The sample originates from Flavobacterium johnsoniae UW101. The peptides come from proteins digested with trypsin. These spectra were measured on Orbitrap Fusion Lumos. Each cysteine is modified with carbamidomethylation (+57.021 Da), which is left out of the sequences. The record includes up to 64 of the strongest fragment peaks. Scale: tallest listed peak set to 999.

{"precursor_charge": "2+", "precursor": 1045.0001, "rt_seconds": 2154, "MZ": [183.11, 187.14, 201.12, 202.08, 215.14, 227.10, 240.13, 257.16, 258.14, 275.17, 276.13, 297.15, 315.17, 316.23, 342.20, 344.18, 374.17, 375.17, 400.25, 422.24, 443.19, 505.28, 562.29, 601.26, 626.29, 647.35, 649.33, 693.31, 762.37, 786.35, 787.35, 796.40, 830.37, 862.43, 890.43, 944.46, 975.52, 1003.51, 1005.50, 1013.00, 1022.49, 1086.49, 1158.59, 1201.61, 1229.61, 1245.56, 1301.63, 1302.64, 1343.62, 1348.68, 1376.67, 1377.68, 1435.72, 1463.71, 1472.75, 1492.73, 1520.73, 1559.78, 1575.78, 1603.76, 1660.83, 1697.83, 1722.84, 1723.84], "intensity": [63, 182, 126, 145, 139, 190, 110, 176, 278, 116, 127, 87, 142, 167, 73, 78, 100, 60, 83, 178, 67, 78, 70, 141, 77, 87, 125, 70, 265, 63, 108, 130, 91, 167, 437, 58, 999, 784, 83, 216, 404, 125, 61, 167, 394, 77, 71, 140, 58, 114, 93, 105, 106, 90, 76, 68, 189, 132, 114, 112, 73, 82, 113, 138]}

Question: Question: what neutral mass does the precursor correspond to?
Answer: First m/z − 1.00728, then × 2: 2087.986 Da.

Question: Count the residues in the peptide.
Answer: 17 residues long.

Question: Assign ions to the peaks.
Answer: y2 +QK (275.17), y3 +F (422.24), y5 +GM(+15.99) (626.29), y9 (1086.49), b2 +TL (215.14), b3 +E (344.18), b5 +FR (647.35), b6 +D (762.37), b7 +Q (890.43), b8 +I (1003.51), b10 +PE (1229.61), b11 +F (1376.67), b12 +S (1463.71), b13 +G (1520.73), y2-H2O (257.16), y2-NH3 (258.14), y4-CH4SO (505.28), y5-CH4SO (562.29), y6-CH4SO (649.33), y7-CH4SO (796.40), y9-CH4SO (1022.49), b14-CH4SO (1603.76), a2 (187.14), a7 (862.43), a8 (975.52), a10 (1201.61), a11 (1348.68), a12 (1435.72), a13 (1492.73), p-CH4SO²⁺ (1013.00), PEF internal (374.17), b11+i (1377.68)

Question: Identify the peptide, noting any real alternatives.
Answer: TLEFRDQIPEFSGM(+15.99)FQK
Estimated probability: 99%

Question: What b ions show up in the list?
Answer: b2, b3, b5, b6, b7, b8, b10, b11, b12 and b13.

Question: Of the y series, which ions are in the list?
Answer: y2, y3, y5 and y9.

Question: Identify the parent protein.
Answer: Ribosomal RNA small subunit methyltransferase A (rsmA, A5FLP4), residues 118 to 134.

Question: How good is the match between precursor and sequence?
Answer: The error is -6.2 ppm relative to the theoretical m/z of 1045.0066.